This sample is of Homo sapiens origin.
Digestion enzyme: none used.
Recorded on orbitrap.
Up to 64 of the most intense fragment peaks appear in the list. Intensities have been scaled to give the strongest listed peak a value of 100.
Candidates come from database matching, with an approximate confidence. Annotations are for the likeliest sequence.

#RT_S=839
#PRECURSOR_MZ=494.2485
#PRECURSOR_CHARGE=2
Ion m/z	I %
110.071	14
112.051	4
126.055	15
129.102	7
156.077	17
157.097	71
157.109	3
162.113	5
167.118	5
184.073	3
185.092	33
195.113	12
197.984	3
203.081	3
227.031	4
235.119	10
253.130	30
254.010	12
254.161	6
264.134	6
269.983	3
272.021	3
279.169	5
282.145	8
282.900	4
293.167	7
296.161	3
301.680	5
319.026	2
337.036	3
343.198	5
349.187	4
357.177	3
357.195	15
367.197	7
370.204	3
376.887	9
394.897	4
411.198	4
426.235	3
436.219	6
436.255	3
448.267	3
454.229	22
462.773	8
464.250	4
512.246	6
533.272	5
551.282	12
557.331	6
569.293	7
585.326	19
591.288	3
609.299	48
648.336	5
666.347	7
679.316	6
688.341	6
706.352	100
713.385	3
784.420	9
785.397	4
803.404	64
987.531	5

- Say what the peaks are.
  y1 (156.077); y2 (253.130); y4 (411.198); y5 (512.246); y6 (609.299); y7 (706.352); y8 (803.404); b2 (185.092); b3 (282.145); b7 (648.336); y2-H2O (235.119); y6-H2O (591.288); y7-H2O (688.341); y8-H2O (785.397); b3-H2O (264.134); a2 (157.097); int PP-CO (167.118); int PP (195.113); int PPT (296.161); int PTAS (357.177); int PPTA (367.197); int PPTAS (454.229); int PPPTA (464.250); int PPPTAS (551.282); imm H (110.071)

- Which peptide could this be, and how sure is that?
  * SPPPPTASPH [confident]

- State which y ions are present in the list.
  y1, y2, y4, y5, y6, y7 and y8.

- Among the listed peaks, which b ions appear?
  b2, b3 and b7.